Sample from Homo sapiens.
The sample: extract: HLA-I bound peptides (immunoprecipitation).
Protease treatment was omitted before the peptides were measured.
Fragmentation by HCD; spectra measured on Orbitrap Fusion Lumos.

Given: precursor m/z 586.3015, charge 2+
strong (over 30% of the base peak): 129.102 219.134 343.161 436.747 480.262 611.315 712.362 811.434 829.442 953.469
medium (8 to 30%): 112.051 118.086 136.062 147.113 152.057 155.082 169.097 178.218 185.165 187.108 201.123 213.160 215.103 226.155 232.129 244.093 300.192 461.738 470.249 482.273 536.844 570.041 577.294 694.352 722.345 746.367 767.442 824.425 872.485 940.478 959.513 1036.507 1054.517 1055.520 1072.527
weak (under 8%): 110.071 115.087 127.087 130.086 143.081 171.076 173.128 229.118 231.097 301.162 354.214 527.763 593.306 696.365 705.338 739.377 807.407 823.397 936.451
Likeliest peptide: VDQPKQGAETV
Certainty: near certain, 99%
Precursor mass error: +0.3 ppm; Intensity explained: 52%; Bond coverage: 7 of 10; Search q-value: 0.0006; From protein: Nucleoside diphosphate phosphatase ENTPD5 (ENTPD5, O75356); Species: Homo sapiens; Order not fixed by the main ion series: P4-Q6, G7-A8
Fragment matches:
  118.086 y1
  219.134 y2
  829.442 y8
  1072.527 y10
  215.103 b2
  343.161 b3
  696.365 b6
  824.425 b8
  953.469 b9
  1054.517 b10
  527.763 b10^2
  201.123 y2-H2O
  811.434 y8-H2O
  940.478 y9-NH3
  470.249 y9-H2O^2
  807.407 b8-NH3
  936.451 b9-NH3
  1036.507 b10-H2O
  187.108 a2
  577.294 parent-H2O^2
  226.155 PK internal
  231.097 ET internal
  244.093 DQ internal
  354.214 QPK internal
  482.273 QPKQ internal
  611.315 PKQGAE internal
  1055.520 b10 iso1